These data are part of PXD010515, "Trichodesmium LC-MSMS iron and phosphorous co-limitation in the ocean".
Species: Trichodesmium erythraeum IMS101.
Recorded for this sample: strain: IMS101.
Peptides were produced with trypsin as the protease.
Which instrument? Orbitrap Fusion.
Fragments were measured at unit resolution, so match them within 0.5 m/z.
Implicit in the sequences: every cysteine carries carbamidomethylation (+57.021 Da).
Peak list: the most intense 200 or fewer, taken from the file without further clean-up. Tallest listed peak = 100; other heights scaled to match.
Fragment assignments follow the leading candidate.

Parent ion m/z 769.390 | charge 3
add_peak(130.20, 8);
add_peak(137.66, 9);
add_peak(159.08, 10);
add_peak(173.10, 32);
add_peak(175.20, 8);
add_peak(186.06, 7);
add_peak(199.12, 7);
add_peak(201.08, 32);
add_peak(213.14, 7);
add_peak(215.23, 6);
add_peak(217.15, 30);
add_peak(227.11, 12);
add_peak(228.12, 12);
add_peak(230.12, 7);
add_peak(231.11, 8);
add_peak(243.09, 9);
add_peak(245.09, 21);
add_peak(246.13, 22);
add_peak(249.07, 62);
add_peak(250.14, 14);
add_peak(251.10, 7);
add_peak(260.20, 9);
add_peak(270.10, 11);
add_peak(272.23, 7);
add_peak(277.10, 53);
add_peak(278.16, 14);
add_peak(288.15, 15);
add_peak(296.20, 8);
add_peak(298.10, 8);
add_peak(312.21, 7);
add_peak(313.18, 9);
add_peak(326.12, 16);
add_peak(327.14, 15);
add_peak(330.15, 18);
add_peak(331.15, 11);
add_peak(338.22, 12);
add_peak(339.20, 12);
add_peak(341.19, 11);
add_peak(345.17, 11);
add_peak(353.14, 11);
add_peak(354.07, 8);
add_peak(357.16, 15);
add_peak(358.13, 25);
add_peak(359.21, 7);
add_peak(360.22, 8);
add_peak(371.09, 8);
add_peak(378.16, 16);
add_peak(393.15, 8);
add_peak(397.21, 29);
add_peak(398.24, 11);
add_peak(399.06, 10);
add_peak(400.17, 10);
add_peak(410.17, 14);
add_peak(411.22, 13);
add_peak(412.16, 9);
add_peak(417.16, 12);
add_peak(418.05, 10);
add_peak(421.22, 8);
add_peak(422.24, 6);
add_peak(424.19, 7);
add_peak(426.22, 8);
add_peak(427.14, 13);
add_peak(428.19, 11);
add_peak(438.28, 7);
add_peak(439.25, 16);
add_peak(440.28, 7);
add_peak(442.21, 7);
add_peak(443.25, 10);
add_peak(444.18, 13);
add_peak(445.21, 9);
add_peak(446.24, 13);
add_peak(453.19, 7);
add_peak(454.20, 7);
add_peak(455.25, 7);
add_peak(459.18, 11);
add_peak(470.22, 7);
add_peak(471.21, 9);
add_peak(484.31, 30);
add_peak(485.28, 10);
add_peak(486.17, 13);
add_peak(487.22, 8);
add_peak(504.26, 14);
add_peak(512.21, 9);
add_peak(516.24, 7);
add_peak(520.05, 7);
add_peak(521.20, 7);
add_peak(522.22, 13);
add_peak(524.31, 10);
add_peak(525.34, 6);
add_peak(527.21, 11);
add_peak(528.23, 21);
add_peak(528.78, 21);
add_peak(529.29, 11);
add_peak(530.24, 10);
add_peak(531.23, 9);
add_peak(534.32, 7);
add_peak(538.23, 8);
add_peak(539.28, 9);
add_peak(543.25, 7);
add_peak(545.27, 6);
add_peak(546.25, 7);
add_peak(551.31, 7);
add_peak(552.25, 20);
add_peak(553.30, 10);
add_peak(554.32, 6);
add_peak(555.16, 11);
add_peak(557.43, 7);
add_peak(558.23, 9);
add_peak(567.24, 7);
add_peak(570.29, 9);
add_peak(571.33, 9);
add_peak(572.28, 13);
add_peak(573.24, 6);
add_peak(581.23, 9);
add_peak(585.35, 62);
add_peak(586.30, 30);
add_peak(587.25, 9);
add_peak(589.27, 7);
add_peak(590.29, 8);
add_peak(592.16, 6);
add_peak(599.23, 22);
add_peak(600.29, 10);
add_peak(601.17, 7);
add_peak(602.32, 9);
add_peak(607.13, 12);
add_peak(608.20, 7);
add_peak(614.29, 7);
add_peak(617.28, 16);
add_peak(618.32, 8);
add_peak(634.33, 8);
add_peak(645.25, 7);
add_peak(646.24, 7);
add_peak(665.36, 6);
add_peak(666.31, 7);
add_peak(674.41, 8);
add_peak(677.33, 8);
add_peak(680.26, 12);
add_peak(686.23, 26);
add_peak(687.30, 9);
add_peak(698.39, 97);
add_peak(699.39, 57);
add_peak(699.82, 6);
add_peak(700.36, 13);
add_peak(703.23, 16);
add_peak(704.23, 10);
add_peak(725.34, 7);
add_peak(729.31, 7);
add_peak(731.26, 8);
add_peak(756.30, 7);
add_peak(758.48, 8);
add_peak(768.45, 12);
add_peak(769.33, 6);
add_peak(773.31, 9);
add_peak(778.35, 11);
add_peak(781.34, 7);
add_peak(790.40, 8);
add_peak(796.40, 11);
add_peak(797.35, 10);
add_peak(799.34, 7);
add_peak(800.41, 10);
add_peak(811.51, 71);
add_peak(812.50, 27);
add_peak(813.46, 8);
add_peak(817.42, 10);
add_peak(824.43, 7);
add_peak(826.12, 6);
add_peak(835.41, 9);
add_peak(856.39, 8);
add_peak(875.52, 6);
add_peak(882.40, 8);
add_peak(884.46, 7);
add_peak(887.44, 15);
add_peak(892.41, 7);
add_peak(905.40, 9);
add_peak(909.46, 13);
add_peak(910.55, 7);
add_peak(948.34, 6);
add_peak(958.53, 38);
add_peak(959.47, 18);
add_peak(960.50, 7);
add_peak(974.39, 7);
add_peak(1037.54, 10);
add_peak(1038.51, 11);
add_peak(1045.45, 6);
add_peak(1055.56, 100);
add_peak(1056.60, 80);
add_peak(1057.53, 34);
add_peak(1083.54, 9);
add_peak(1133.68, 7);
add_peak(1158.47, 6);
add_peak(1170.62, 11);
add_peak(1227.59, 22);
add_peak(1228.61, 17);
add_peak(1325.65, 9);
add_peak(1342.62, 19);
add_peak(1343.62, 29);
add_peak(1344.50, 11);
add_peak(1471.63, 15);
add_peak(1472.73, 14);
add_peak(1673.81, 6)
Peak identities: y2 +LK at 260.20, y3 +H at 397.21, y3++ at 199.12, y4 +S at 484.31, y5 +T at 585.35, y6 +L at 698.39, y7 +I at 811.51, y8 +F at 958.53, y9 +P at 1055.56, y10 +D at 1170.62, y11 +G at 1227.59, y11++ at 614.29, y12 +D at 1342.62, y13 +E at 1471.63, b2 +FE at 277.10, b3 +T at 378.16, b5 +GS at 522.22, b8 +ISL at 835.41, y9-H2O at 1037.54, b4-H2O at 417.16, b8-H2O at 817.42, a2 at 249.07, b6-H2O or b12-H2O++ at 617.28, y4 iso1 at 485.28, y5 iso1 at 586.30, y6 iso1 at 699.39, y7 iso1 at 812.50, y8 iso1 at 959.47, y9 iso1 at 1056.60, y11 iso1 at 1228.61, y13 iso1 at 1472.73
Sequence: FETGSISLEDGDPFILTSHLK
Estimated probability: 99%
Other possibilities: none in contention
Modifications: none; Intensity explained: 36%; Cleavages seen: 15 of 20; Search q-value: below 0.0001; Protein: Pyruvate kinase (Tery_2926, Q110I2); Taxon: Trichodesmium erythraeum; Precursor neutral mass: 2305.148 Da